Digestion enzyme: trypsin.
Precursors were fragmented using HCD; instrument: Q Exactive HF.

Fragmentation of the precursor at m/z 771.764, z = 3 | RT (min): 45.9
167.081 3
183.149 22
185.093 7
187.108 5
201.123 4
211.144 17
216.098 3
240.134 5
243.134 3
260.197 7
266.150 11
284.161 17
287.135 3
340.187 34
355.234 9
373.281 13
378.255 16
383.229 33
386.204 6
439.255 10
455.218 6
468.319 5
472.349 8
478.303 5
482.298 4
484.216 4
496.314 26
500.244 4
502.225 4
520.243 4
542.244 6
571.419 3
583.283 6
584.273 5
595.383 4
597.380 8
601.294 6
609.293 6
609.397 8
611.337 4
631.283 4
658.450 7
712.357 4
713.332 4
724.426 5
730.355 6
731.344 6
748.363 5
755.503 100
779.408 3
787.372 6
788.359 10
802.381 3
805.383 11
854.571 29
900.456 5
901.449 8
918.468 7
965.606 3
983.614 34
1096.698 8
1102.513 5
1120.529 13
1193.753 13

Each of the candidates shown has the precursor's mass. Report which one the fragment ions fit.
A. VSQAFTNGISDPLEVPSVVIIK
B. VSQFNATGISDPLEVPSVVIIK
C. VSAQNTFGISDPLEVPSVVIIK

Answer: C (VSAQNTFGISDPLEVPSVVIIK).

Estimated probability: 0.99
Marked peaks: 260.197 = y2, 373.281 = y3, 472.349 = y4, 571.419 = y5, 658.450 = y6, 755.503 = y7, 378.255 = y7 2+, 854.571 = y8, 983.614 = y9, 1096.698 = y10, 1193.753 = y11, 597.380 = y11 2+, 187.108 = b2, 386.204 = b4, 500.244 = b5, 601.294 = b6, 748.363 = b7, 805.383 = b8, 918.468 = b9, 1120.529 = b11, 965.606 = y9-H2O, 240.134 = b3-H2O, 583.283 = b6-H2O, 584.273 = b6-NH3, 730.355 = b7-H2O, 787.372 = b8-H2O, 788.359 = b8-NH3, 900.456 = b9-H2O, 901.449 = b9-NH3, 1102.513 = b11-H2O, 167.081 = internal PS-H2O, 183.149 = internal PL-CO, 185.093 = internal PS, 201.123 = internal IS, 211.144 = internal PL, 216.098 = internal NT, 243.134 = internal LE, 266.150 = internal VPS-H2O, 284.161 = internal VPS, 287.135 = internal SAQ, 340.187 = internal PLE, 383.229 = internal VPSV, 439.255 = internal PLEV, 496.314 = internal PSVVI, 609.397 = internal PSVVII